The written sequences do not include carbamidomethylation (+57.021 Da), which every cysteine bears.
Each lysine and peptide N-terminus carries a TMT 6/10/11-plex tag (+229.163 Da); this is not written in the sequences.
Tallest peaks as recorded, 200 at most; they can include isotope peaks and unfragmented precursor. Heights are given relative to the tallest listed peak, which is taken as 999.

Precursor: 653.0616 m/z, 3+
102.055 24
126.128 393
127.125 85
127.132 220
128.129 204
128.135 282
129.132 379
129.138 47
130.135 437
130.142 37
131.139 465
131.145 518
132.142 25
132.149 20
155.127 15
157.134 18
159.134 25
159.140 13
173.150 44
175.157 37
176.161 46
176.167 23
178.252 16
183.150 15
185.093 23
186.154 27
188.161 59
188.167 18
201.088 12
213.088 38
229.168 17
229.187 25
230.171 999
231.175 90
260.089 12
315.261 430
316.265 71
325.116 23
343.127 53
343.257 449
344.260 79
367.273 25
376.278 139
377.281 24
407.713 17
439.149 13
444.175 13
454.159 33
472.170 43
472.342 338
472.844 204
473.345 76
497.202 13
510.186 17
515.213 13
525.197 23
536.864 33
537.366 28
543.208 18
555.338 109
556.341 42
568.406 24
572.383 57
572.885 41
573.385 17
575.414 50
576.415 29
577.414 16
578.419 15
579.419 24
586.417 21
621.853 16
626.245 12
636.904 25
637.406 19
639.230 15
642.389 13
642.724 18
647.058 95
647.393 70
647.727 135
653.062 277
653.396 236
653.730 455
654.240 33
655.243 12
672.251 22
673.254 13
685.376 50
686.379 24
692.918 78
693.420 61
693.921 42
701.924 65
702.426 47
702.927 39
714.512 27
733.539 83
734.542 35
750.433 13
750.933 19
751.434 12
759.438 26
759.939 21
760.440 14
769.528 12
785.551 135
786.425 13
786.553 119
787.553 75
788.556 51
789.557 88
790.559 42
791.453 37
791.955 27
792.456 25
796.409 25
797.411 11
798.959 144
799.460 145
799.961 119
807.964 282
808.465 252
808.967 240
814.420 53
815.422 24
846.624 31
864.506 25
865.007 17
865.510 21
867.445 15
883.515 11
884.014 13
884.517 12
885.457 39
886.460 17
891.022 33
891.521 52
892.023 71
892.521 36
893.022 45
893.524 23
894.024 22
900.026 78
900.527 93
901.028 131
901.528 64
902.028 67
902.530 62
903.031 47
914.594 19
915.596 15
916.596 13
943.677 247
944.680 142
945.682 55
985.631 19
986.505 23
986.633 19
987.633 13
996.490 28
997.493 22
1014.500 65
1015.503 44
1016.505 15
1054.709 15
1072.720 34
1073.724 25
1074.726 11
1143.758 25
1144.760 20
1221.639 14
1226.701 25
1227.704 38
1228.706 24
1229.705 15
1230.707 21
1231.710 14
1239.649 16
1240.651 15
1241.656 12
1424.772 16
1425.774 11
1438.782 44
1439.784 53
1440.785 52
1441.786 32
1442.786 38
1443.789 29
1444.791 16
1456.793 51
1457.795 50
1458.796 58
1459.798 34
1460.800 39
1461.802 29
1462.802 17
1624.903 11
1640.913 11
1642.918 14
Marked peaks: no assignments
Best match: unassigned

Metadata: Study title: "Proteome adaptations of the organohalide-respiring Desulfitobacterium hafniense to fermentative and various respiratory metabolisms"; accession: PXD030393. Sample source (organism): Desulfitobacterium hafniense DCB-2. Experimental condition: strain: DCB-2; material: cells; extract: OFF-Gel peptide fraction; fraction: 03. enzyme=trypsin. Fragmentation by HCD; spectra measured on Orbitrap Fusion Lumos.